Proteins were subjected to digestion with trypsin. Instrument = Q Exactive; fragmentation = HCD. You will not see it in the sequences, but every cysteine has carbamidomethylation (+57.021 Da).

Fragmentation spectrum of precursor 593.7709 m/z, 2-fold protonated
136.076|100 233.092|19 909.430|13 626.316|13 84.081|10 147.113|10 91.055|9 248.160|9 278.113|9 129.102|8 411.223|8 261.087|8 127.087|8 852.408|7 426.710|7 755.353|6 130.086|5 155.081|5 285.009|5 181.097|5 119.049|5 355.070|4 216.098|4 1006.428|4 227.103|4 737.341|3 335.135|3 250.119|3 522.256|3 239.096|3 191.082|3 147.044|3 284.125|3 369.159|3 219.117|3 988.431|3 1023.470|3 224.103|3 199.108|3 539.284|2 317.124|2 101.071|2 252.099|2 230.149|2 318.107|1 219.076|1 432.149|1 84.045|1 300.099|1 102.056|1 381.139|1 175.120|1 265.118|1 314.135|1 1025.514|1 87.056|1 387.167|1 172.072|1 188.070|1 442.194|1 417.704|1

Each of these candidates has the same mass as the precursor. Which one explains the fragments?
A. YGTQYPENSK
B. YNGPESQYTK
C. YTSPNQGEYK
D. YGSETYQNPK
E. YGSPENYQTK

Option B, YNGPESQYTK. b and y ions matched: 3 for A, 12 for B, 3 for C, 2 for D and 4 for E.

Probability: 0.99
Fragment ions:
E-H2O immonium 84.045
K-NH3 immonium 84.081
N immonium 87.056
Q immonium 101.071
E immonium 102.056
internal GP-CO 127.087
y_1-H2O 129.102
y_1-NH3 130.086
Y immonium 136.076
y_1 147.113
internal GP 155.081
internal NG 172.072
internal PE-CO 199.108
internal SQ 216.098
internal PE 227.103
y_2-H2O 230.149
y_2 248.160
a_2 250.119
b_2-NH3 261.087
internal YT 265.118
b_2 278.113
internal GPE 284.125
internal PES 314.135
b_3-H2O 317.124
b_3-NH3 318.107
b_3 335.135
y_3 411.223
y_7-H2O(2+) 417.704
y_7(2+) 426.710
internal PESQ 442.194
y_4-NH3 522.256
y_4 539.284
y_5 626.316
y_6-H2O 737.341
y_6 755.353
y_7 852.408
y_8 909.430
y_9 1023.470